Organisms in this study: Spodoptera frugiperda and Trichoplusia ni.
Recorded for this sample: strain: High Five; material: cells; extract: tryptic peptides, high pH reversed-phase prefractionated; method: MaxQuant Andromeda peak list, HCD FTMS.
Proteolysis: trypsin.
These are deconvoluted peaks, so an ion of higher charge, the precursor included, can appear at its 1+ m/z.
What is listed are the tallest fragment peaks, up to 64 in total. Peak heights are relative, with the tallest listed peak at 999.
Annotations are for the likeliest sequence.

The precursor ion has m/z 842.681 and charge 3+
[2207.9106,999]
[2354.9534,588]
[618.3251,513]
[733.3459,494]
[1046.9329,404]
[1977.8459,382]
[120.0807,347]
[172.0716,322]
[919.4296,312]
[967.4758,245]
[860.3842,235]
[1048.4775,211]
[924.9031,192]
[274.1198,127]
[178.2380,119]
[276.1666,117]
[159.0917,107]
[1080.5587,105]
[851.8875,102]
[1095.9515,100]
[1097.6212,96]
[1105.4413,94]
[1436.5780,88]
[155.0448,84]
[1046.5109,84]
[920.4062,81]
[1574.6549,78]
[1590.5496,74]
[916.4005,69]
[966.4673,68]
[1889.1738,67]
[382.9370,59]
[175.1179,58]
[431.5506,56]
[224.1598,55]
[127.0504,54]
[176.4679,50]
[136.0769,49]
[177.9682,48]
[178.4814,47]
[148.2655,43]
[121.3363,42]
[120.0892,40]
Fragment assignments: 120.0807 [imm(F)] | 155.0448 [b2-NH3] | 159.0917 [imm(W)] | 172.0716 [b2] | 175.1179 [y1] | 618.3251 [y5] | 733.3459 [y6] | 860.3842 [y13^2] | 916.4005 [y14-NH3^2] | 919.4296 [y7] | 924.9031 [y14^2] | 1046.9329 [y16^2] | 1048.4775 [y8] | 1095.9515 [y17-NH3^2] | 1574.6549 [y12-NH3] | 1977.8459 [y15] | 2207.9106 [y17] | 2354.9534 [y18]
Putative IDs: {"GNFDDEEQREEEEWDSLNER": "99%"}
PTMs: none; Molecular formula: C103H148N30O45; Monoisotopic mass: 2525.0215 Da; Bond coverage: 11 of 19; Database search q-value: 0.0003; Order not shown by the fragments: G1-N2, Q8-E12, S16-E19